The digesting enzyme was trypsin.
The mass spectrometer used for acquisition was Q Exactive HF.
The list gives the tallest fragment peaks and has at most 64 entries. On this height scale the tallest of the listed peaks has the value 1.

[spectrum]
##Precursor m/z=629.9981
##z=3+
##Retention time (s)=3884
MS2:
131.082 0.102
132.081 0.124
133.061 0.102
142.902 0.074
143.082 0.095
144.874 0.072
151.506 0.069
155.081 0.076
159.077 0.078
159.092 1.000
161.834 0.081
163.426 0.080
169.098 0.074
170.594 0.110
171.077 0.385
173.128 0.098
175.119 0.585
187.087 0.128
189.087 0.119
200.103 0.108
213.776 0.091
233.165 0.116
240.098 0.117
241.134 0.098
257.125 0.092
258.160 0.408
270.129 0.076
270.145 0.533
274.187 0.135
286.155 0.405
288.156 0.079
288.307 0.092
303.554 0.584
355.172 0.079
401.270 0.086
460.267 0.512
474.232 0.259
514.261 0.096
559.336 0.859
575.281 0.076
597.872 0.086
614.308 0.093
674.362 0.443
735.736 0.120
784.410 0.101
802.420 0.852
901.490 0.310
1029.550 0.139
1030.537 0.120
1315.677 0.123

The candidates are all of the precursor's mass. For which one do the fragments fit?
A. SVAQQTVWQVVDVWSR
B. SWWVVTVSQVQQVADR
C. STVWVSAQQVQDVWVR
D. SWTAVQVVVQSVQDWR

Answer: C, STVWVSAQQVQDVWVR.

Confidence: high, 99%
Ions assigned: SA-CO internal = 131.082, SA internal = 159.077, imm(W) = 159.092, b2-H2O = 171.077, y1 = 175.119, b2 = 189.087, AQ internal = 200.103, QQ internal = 257.125, VW-CO internal = 258.160, b3-H2O = 270.145, y2 = 274.187, VW internal = 286.155, b3 = 288.156, y3 = 460.267, b4 = 474.232, y4 = 559.336, y5 = 674.362, y6-H2O = 784.410, y6 = 802.420, y7 = 901.490, y8 = 1029.550, y11 = 1315.677